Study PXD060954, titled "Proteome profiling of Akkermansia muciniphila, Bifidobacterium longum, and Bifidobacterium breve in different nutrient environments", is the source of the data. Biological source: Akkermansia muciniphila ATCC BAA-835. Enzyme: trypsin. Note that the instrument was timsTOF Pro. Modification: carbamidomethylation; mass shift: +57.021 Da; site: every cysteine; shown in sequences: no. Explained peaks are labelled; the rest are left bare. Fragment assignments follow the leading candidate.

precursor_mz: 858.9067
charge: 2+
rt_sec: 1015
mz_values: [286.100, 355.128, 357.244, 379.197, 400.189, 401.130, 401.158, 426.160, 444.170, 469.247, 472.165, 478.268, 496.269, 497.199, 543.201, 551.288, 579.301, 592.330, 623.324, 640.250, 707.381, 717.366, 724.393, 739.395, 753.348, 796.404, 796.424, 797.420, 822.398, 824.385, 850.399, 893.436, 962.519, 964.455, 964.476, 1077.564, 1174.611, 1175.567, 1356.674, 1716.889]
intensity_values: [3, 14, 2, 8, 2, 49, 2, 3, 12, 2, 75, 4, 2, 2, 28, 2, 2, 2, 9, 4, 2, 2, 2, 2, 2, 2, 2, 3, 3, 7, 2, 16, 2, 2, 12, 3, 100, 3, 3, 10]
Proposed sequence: none found